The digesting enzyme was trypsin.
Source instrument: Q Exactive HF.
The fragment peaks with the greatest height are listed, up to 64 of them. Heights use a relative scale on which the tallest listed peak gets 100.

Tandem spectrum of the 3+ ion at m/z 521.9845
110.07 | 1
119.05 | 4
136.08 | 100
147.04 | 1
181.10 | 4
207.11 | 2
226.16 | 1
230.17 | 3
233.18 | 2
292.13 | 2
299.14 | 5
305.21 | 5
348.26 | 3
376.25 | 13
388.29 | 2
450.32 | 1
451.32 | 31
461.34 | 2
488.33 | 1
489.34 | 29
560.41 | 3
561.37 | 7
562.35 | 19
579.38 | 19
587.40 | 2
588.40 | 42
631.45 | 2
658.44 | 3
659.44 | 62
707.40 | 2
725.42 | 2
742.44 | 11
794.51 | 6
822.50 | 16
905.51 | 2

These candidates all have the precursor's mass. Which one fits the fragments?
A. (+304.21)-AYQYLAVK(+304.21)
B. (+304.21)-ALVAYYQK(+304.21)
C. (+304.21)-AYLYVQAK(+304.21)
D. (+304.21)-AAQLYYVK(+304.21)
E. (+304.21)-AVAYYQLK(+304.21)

Candidate B. Number of matched b and y ions: 3 for A, 10 for B, 3 for C, 3 for D and 3 for E.

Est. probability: 99%
Annotation:
ion	m/z
immonium Y	136.08
b4	659.44
b3	588.40
y1	451.32
b2	489.34
y2	579.38
y2-NH3	562.35
b5	822.50
b1	376.25
y3	742.44
y2-H2O	561.37
a5	794.51
intact tag	305.21
a3	560.41
a1	348.26
a4	631.45
a2	461.34
internal YQ	292.13
y3-NH3	725.42
y4	905.51
y1++	226.16